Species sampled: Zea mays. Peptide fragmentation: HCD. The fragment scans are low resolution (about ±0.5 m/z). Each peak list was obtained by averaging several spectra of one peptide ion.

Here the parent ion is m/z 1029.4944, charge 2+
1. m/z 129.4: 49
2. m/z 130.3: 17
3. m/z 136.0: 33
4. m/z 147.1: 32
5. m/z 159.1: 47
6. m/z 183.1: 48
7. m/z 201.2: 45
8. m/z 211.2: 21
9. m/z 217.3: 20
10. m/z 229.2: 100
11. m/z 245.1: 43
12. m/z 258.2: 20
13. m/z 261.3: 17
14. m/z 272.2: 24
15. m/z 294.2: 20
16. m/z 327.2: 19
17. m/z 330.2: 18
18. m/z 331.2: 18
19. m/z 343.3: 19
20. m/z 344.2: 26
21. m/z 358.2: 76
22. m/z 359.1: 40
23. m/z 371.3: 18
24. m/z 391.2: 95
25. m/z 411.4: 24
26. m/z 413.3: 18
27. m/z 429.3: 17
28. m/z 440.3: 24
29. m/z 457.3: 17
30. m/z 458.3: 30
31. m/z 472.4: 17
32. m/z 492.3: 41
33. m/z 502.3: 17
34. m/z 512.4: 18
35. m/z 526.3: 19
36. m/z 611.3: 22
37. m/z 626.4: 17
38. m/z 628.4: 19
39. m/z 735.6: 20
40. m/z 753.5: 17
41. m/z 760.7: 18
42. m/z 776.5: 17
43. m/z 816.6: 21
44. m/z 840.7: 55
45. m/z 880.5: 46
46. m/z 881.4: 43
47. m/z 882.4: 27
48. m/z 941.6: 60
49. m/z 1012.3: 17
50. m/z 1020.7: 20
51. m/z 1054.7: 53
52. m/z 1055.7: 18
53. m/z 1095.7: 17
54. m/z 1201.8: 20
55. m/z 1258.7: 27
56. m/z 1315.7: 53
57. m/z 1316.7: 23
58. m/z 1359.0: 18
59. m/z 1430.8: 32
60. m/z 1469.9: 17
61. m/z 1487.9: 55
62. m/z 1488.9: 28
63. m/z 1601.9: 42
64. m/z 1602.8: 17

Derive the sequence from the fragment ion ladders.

With m/z 1029.4944 and charge 2+, the precursor has a neutral mass of 2056.974 Da.

Reading the y ions from the C-terminus, with water plus a proton (19.018) as the start:
y1 147.1: +128.1 = K/Q
y2 294.2: +147.1 = F
y3 391.2: +97.0 = P
y4 492.3: +101.1 = T
y6 753.5: +261.2 = possibly F + N, or M(+15.99) + N
y7 840.7: +87.2 = S
y8 941.6: +100.9 = T
y9 1054.7: +113.1 = L/I
y10 1201.8: +147.1 = F
y11 1258.7: +56.9 = G
y12 1315.7: +57.0 = G
y13 1430.8: +115.1 = D
y14 1487.9: +57.1 = G
y15 1601.9: +114.0 = N
Spacing between the final y ion and MH+: 456.1 = a stretch of undetermined residues

b ladder, starting at 1.007 for a proton, read from the N-terminus:
b2 229.2: +228.2 = possibly D + L/I, or E + V, or M + P, or N + N
b3 358.2: +129.0 = E
b4 457.3: +99.1 = V
b6 628.4: +171.1 = possibly G + N

Putting the steps together: <228.2>EVNGDGGFLTS<261.2>TPF(K/Q). This is not a full sequence. Mass does not tell L from I, so L stands for either.

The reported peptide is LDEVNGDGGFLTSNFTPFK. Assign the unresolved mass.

- LD: calculated 228.111, observed 228.2
- NF: calculated 261.111, observed 261.2
Total: 2056.974 Da calculated, 2056.974 Da from the precursor.

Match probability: 99%
Interpreted peaks:
147.1	y1
201.2	a2
211.2	b2-H2O
229.2	b2
294.2	y2
330.2	a3
358.2	b3
391.2	y3
429.3	a4
457.3	b4
492.3	y4
611.3	b6-NH3
628.4	b6
735.6	y14-H2O^2 or y6-H2O
753.5	y6
840.7	y7
941.6	y8
1020.7	precursor-H2O^2
1054.7	y9
1055.7	y9+i
1201.8	y10
1258.7	y11
1315.7	y12
1316.7	y12+i
1430.8	y13
1487.9	y14
1488.9	y14+i
1601.9	y15
1602.8	y15+i